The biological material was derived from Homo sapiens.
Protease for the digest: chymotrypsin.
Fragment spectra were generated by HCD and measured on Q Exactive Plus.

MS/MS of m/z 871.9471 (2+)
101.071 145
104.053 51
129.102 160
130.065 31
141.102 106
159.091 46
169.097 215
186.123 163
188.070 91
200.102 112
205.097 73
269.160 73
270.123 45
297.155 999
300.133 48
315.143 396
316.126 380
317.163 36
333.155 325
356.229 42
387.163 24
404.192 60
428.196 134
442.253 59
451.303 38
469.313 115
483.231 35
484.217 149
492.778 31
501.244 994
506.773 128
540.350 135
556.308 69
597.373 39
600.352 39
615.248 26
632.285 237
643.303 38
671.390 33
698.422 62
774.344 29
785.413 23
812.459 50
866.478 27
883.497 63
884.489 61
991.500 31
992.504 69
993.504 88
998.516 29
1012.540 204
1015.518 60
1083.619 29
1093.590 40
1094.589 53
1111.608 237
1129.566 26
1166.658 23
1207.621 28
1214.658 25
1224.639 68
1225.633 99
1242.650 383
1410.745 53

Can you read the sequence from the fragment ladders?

The precursor sits at m/z 871.9471 with charge 2+, so the neutral mass is 1741.880 Da.

Stepping through the y ions from the C-terminus, beginning from water plus a proton (19.018):
y1 205.097: +186.079 = W
y2 333.155: +128.058 = Q
y3 404.192: +71.037 = A
y4 501.244: +97.052 = P
y5 632.285: +131.041 = M
What is left from the last y ion to MH+: 1110.60 = a gap that this step does not resolve

b series, reading in from the N-terminus, initial value a proton (1.007):
b(n) 356.229: +355.222 = a gap that this step does not resolve
b(n) 469.313: +113.084 = L/I
b(n) 540.350: +71.037 = A
b(n) 597.373: +57.023 = G
b(n) 698.422: +101.049 = T
b(n) 812.459: +114.037 = N
b(n) 883.497: +71.038 = A
b(n) 1012.540: +129.043 = E
b(n) 1111.608: +99.068 = V
b(n) 1242.650: +131.042 = M
b(n) 1410.745: +168.095 = a gap, perhaps A + P
(MH+ - H2O) less the final b ion: 314.13 = a gap, perhaps Q + W

Putting the steps together: [355.222]LAGTNAEVMPAQW. This is not a full sequence. L = Leu or Ile.

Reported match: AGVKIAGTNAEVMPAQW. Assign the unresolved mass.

AGVK weighs 355.222, for the gap of 355.222.
Its calculated mass is 1741.882 Da, and the precursor gives 1741.880.

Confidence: 0.99
Peak annotations:
297.155,PAQ internal
501.244,y4
315.143,y2-18
1242.650,b13
316.126,y2-17
333.155,y2
632.285,y5
1111.608,b12
169.097,PA internal
1012.540,b11
484.217,y4-17
101.071,a2
540.350,b6
428.196,MPAQ internal
506.773,b11^2+
469.313,b5
200.102,AQ internal
141.102,PA-28 internal
1225.633,b13-17
205.097,y1
556.308,b12^2+
1224.639,b13-18
883.497,b10
698.422,b8
404.192,y3
442.253,b10^2+
1410.745,b15
1094.589,b12-17
104.053,imm M
812.459,b9
159.091,imm W
356.229,b4
1093.590,b12-18
597.373,b7
451.303,b5-18
483.231,y4-18
1083.619,a12
866.478,b10-17
1214.658,a13
387.163,y3-17